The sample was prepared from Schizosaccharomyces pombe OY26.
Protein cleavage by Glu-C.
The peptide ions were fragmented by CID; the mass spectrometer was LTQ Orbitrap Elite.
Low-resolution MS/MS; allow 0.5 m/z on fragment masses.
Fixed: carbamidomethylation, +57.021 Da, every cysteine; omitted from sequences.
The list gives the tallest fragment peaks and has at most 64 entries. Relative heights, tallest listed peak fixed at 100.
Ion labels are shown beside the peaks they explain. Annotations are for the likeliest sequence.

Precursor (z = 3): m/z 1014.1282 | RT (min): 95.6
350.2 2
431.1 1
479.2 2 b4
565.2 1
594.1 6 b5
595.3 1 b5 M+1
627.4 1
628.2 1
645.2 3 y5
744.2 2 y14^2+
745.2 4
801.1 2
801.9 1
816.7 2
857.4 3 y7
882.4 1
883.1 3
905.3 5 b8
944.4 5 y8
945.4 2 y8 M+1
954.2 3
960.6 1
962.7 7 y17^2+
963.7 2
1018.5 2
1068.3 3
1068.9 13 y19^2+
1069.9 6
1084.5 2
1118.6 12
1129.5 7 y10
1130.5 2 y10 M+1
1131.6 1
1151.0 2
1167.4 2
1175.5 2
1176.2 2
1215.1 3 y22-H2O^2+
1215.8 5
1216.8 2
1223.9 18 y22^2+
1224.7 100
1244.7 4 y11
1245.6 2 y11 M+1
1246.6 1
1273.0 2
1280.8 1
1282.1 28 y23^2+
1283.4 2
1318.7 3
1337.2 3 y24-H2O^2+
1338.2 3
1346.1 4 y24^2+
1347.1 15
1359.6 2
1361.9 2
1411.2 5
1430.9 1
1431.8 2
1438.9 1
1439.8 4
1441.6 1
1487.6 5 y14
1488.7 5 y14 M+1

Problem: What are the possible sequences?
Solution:
  YGEEDPDVIVCYIGADDGKSPDQIQKE - confident

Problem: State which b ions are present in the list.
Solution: b4, b5 and b8.

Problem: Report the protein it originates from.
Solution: Vigilin 1 (vgl1, O59810), residues 614 to 640.

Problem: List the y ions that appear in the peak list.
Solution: y5, y7, y8, y10, y11, y14, y17, y19, y22, y23 and y24.